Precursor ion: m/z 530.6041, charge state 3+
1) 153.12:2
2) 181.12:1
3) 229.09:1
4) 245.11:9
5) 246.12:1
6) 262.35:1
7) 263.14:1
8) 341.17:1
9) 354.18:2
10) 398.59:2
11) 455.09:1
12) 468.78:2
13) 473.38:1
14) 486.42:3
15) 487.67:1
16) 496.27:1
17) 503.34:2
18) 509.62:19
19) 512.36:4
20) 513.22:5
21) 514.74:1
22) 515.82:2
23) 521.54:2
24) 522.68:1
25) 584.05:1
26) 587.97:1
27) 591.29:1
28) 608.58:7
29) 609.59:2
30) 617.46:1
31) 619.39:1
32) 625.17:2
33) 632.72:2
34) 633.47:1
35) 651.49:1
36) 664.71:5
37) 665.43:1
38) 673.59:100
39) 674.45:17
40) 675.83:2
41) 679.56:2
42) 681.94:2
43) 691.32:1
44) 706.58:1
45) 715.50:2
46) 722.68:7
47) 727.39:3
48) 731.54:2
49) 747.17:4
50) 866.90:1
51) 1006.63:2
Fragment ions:
b2+: 245.11
b9++: 486.42
b11++: 608.58
y12++: 673.59
b13++: 722.68
y13++: 747.17
Best candidate: PM(ox)PSRPSTTPFIDK
Chance of being right: 99%
Monoisotopic mass: 1588.7919 Da | Explained intensity: 54% | Bond coverage: 5 of 13 | Source protein: Microtubule-associated protein 4 (MAP4, P27816) | Species: Homo sapiens | Termini: one end was not made by the enzyme | Stretches of unproven order: P3-T9, P10-F11, I12-D13

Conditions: The sample comes from Homo sapiens. Conditions of this sample: strain: CAL-51; material: cell lysate immunoprecipitate; health: breast carcinoma; treatment: PI3K alpha pull-down (p85alpha + p110alpha antibodies); extract: SDS-PAGE gel band above 170 kDa. enzyme=trypsin. Instrument | LTQ Orbitrap Elite. Expect fragment mass errors of up to 0.5 m/z.